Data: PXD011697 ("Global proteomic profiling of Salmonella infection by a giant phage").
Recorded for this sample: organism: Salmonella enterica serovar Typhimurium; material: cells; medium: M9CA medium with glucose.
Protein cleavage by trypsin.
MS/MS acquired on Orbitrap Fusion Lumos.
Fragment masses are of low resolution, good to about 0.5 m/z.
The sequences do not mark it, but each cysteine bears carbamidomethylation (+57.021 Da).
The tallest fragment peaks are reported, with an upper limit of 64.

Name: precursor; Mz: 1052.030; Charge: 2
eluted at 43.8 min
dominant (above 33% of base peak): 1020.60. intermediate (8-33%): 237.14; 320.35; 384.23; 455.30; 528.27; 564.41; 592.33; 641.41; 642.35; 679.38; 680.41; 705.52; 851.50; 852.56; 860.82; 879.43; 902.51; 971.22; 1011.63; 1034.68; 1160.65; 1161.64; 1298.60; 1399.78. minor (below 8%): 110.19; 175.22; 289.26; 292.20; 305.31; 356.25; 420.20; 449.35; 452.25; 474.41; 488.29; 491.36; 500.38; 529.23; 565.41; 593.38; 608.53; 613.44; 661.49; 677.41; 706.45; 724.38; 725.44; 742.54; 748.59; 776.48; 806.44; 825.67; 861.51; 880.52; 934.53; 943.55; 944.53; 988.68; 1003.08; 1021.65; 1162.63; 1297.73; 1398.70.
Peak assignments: 175.22 -> y1, 289.26 -> y3, 452.25 -> y4, 679.38 -> y6, 851.50 -> y8, 1160.65 -> y11, 1297.73 -> y12, 1398.70 -> y13, 860.82 -> y16²⁺, 237.14 -> b2, 384.23 -> b3, 455.30 -> b4, 592.33 -> b5, 705.52 -> b6, 806.44 -> b7, 943.55 -> b8, 661.49 -> y6-H2O, 776.48 -> y7-H2O, 356.25 -> a3, 564.41 -> a5, 677.41 -> a6, 110.19 -> immonium H, 593.38 -> b5+i, 706.45 -> b6+i
Rank 1: VHM(ox)AHITHPLVGDQVYGGR [80%]; or VHMSHITHPLVGDQVYGGR [15%]
Precursor neutral mass: 2102.045 Da